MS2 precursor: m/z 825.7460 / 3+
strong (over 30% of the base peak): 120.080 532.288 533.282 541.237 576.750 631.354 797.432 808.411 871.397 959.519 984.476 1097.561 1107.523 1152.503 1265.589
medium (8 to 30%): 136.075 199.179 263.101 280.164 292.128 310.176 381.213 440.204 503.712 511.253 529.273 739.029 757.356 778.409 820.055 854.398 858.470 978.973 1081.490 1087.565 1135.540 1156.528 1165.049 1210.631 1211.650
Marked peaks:
984.476 y8
871.397 y7
1097.561 y9
1152.503 b10
533.282 b4
1265.589 b11
120.080 F immonium
511.253 y4-NH3
136.075 Y immonium
1210.631 y10
292.128 b2
381.213 y3
757.356 y6
820.055 precursor-NH3 3+
263.101 internal DF
310.176 y2
ID: YQQLNETM[+15.9949]GALLLLNNDFAYK 0.99
Mods: oxidation on M8; Calculated monoisotopic mass: 2474.2152 Da; Intensity explained: 45%; Backbone bonds with an ion: 10 of 20

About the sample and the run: Recorded for this sample: organism: Saccharomyces cerevisiae. Peptides were generated by digestion with trypsin. MS/MS fragmentation: HCD.